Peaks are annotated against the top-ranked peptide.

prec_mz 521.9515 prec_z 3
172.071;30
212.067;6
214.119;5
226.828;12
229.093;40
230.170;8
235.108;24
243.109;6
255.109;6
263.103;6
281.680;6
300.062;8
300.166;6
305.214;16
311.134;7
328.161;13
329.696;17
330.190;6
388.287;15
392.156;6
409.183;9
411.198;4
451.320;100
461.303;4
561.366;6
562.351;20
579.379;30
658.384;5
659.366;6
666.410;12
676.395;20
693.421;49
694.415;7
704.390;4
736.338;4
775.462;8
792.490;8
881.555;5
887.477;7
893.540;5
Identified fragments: 451.32 is y1, 579.38 is y2, 693.42 is y3, 792.49 is y4, 893.54 is y5, 172.07 is b2, 229.09 is b3, 328.16 is b4, 561.37 is y2-H2O, 562.35 is y2-NH3, 281.68 is y2-NH3++, 676.40 is y3-NH3, 775.46 is y4-NH3, 212.07 is b3-NH3, 311.13 is b4-NH3, 300.17 is a4, 214.12 is VN internal, 243.11 is NQ internal, 305.21 is cleaved tag
Peptide: NGGVAGNTTVNQK(tmtpro), 0.99
Molecular formula: C58[13C]7H111N19[15N]2O23 | Monoisotopic mass: 1562.8337 Da | Backbone bonds with an ion: 8 of 12 | Stretches of unproven order: N1-G2, A5-T8

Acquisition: Digested with trypsin. Instrument | Orbitrap Fusion Lumos.